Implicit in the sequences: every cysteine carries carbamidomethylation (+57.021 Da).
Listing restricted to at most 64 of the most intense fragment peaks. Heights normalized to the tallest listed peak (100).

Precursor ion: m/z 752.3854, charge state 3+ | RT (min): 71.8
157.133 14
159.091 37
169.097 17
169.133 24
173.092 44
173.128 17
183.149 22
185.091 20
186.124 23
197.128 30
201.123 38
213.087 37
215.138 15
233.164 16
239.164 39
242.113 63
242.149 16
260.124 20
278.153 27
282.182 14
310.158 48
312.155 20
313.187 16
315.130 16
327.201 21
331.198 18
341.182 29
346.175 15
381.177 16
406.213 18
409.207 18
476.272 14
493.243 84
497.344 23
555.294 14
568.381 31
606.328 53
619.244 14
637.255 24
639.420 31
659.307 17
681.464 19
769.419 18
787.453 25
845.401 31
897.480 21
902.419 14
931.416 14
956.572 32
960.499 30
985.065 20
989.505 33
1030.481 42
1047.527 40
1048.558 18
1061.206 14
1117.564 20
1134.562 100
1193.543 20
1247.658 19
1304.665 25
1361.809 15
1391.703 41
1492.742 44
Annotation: 278.15 = y2 +MK, 406.21 = y3 +Q, 493.24 = y4 +S, 606.33 = y5 +L, 960.50 = y6 +K[Biotin], 1047.53 = y7 +S, 1134.56 = y8 +S, 1247.66 = y9 +I, 1304.67 = y10 +G, 1391.70 = y11 +S, 1492.74 = y12 +T, 173.09 = b2 +TA, 260.12 = b3 +S, 989.51 = b18^2, 242.11 = b3-H2O, 341.18 = b4-H2O, 555.29 = internal-SK[Biotin]L
What it could be:
- TASVFGSITSGISSK[Biotin]LSQMK [0.90]
Precursor mass error: +0.3 ppm
Share of listed intensity explained: 40%
Bonds covered: 13 of 19
Observed mass: 2254.134 Da

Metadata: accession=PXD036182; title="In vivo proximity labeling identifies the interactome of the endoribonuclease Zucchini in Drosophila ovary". The sample derives from Drosophila melanogaster. Sample conditions: material: ovary; extract: streptavidin-enriched biotinylated peptides. The peptides result from digestion with trypsin. Measured on Orbitrap Eclipse (HCD).